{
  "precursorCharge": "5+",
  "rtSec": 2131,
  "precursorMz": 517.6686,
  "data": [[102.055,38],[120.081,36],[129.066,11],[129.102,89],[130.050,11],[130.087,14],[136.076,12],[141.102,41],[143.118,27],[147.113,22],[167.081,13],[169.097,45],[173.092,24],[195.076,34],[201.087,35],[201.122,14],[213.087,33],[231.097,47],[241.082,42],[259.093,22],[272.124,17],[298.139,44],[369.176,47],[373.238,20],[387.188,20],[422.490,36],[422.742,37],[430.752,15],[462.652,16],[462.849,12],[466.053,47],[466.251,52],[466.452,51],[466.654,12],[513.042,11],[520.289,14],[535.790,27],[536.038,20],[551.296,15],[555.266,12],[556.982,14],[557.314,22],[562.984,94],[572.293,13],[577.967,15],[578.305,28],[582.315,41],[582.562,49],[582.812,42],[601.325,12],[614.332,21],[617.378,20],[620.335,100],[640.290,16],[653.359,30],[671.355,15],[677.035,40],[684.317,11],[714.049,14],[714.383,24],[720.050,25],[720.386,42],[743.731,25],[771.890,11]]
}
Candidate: EEPAEAVGDWRKNIEDKADRKK
Match probability: 98%
Modified residues: none | Molecular formula: C110H178N34O38 | Cleavages seen: 12 of 21 | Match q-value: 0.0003 | From protein: Troponin I (B9VJM2) | Precursor neutral mass: 2583.307 Da
Fragment annotation:
  620.335 y15³⁺
  562.984 y13³⁺
  129.102 y1-H2O
  466.251 y20⁵⁺ isotope
  466.452 y20⁵⁺ 2nd isotope
  231.097 a2
  466.053 y20⁵⁺
  369.176 internal-PAEA
  298.139 internal-EPA
  241.082 b2-H2O
  720.386 y18³⁺ isotope
  677.035 y17³⁺
  102.055 a1
  653.359 y16³⁺
  743.731 y19³⁺
  720.050 y18³⁺
  259.093 b2
  147.113 y1
  617.378 y5
  373.238 y6²⁺
  272.124 internal-AEA
  430.752 y7²⁺
  130.087 y1-NH3
  466.654 y20⁵⁺ 3rd isotope
  601.325 y14³⁺

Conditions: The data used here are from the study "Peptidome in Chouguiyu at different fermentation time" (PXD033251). Species sampled: Siniperca chuatsi. Fish homogenised in 0.01 M HCl, ethanol precipitation of protein, desalting, lyophilisation, Oasis HLB and MCX cleanup; Easy-nLC 1200 C18 90 min gradient, Q Exactive HF-X positive mode, m/z 350-1500, data-dependent top-20 MS/MS. Experimental condition: material: fermented fish (Chouguiyu); treatment: spontaneous fermentation; time: 8 days fermentation; extract: peptide extract (0.01 M HCl, ethanol deproteinised). The peptides were measured without protease digestion. Which fragmentation method? HCD.